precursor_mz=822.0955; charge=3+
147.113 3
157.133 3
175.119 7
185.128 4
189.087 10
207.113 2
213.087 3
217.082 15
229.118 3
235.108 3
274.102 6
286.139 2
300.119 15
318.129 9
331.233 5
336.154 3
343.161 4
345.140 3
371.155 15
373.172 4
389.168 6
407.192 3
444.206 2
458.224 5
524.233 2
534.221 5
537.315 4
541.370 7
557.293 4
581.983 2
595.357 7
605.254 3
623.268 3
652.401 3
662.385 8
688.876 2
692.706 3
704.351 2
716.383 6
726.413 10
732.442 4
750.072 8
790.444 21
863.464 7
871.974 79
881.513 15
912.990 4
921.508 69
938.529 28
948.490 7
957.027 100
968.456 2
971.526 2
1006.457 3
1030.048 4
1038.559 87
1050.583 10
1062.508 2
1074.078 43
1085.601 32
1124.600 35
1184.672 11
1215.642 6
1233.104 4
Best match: SETAYAVYQQHLANRPITVFR (0.99)
Calculated monoisotopic mass: 2463.2659 Da
Error: -0.5 ppm
Intensity explained: 75%
Cleavages seen: 12 of 20
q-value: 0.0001
Order not fixed by the main ion series: S1-E2, H11-L12, A13-R15, P16-F20
Ion assignments:
mz,ion
157.133,internal LA-CO
175.119,y1
185.128,internal LA
189.087,a2
207.113,internal AY-CO
217.082,b2
235.108,internal AY
300.119,b3-H2O
318.129,b3
336.154,internal TAY
371.155,b4-H2O
389.168,b4
407.192,internal TAYA
534.221,b5-H2O
537.315,y9(2+)
605.254,b6-H2O
623.268,b6
662.385,y11(2+)
716.383,y18(3+)
726.413,y12(2+)
732.442,y6
750.072,y19(3+)
790.444,y13(2+)
863.464,y14-NH3(2+)
871.974,y14(2+)
912.990,y15-NH3(2+)
921.508,y15(2+)
957.027,y16(2+)
1030.048,y17-NH3(2+)
1038.559,y17(2+)
1074.078,y18(2+)
1124.600,y19(2+)

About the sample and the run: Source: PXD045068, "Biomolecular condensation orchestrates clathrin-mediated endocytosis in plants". Organism: Arabidopsis thaliana. Conditions of this sample: strain: PSB-D; material: cell suspension culture. Digestion of the proteins employed trypsin. Which instrument? Q Exactive.